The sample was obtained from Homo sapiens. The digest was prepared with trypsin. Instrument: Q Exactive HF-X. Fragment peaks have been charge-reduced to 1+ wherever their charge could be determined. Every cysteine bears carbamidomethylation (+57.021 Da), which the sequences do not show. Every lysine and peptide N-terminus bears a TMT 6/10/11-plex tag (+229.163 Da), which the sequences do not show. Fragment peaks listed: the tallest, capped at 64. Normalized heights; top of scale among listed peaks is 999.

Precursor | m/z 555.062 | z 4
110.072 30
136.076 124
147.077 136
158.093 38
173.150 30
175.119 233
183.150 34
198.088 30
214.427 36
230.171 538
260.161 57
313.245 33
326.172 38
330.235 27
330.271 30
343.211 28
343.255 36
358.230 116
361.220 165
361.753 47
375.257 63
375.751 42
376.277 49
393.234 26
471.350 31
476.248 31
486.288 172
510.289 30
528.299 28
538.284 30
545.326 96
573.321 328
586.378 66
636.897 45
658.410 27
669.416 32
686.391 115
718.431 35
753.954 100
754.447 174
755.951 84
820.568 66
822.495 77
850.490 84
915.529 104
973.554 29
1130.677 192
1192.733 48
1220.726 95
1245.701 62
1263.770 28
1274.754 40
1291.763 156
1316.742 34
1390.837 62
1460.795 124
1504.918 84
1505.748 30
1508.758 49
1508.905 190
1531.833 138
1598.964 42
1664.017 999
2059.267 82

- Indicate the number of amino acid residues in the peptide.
  It has 17 residues.

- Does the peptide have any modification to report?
  None to report.

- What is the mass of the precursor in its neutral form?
  2216.219 Da. Working: subtract the proton mass 1.00728 from the m/z, then multiply by 4.

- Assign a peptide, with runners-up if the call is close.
  QQSIAGSADSKPIDVSR
Estimated probability: 99%

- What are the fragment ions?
  y1-NH3+ at 158.093, y1+ at 175.119, intact tag at 230.171, internal-PID at 326.172, a1+ at 330.235, y3-H2O+ at 343.211, b1+ at 358.230, y3+ at 361.220, y4+ at 476.248, b2+ at 486.288, a3+ at 545.326, b3+ at 573.321, y8+ at 1130.677, y9+ at 1245.701, y10+ at 1316.742, y12+ at 1460.795

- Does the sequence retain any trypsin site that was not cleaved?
  Zero.

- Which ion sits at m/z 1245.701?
  m/z 1245.701 is labelled y9+, which refers to the last 9 residues (DSKPIDVSR), charge 1+.